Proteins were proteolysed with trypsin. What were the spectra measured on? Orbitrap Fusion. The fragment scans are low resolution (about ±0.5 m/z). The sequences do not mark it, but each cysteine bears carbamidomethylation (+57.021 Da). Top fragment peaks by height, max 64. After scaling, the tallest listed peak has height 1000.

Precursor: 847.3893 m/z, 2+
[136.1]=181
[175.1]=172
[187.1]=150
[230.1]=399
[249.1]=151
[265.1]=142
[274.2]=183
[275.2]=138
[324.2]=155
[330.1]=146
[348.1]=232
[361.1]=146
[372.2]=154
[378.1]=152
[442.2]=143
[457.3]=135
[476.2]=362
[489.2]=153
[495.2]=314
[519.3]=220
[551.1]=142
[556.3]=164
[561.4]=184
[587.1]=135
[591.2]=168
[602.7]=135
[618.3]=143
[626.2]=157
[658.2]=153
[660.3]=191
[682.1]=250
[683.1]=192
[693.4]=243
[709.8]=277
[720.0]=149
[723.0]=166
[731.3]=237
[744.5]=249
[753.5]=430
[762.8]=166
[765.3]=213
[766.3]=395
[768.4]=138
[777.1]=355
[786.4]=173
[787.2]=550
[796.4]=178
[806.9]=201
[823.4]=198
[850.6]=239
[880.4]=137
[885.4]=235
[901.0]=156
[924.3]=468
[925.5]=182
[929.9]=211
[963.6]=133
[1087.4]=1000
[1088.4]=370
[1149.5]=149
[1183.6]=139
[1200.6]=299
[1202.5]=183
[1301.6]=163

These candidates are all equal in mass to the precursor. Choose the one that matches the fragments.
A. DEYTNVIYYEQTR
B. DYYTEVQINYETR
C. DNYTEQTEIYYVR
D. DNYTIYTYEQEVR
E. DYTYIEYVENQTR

Answer: D

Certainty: secure
What each peak is: 175.1 y1, 274.2 y2, 660.3 y5, 823.4 y6, 924.3 y7, 1087.4 y8, 1200.6 y9, 1301.6 y10, 230.1 b2, 1183.6 y9-NH3, 476.2 b4-H2O, 136.1 Imm-Y, 925.5 y7 iso1, 1088.4 y8 iso1